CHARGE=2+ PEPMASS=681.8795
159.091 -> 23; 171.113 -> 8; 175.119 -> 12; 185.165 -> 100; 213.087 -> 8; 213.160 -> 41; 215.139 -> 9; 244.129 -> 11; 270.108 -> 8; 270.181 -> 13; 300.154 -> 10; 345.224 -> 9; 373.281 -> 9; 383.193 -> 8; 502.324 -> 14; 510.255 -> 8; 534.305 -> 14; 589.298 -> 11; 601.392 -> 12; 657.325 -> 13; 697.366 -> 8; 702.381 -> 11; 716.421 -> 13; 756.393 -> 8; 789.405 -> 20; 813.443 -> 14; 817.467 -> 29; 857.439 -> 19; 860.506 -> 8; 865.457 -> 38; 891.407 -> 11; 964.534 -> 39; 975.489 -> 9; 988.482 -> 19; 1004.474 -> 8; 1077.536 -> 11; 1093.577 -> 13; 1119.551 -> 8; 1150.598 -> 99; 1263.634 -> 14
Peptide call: VLGEFTDVELLK
Probability: 99%
Cleavages seen: 8 of 11; Protein: CC-adding tRNA nucleotidyltransferase (aq_2158, O67911); Taxon: Aquifex aeolicus; Residues the ladder does not order: V1-L2, L10-K12
Explained peaks:
185.165  a2
1150.598  y10
213.160  b2
964.534  y8
817.467  y7
502.324  y4
270.181  b3
716.421  y6
1093.577  y9
601.392  y5
300.154  internal LGE
373.281  y3
171.113  internal LG

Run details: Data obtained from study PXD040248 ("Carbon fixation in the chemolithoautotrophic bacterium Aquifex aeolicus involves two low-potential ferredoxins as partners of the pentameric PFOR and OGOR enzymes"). The biological material was derived from Aquifex aeolicus. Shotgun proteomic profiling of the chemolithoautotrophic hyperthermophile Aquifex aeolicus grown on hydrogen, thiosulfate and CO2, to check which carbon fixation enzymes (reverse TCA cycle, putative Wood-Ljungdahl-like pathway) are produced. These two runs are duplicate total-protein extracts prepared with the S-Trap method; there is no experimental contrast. Experimental condition: strain: VF5; material: cells; medium: SME mineral medium with thiosulfate under H2/CO2; time: late exponential phase; extract: total protein extract (5% SDS), S-Trap digestion. Proteins were digested with trypsin. Fragmentation by HCD; spectra measured on Q Exactive.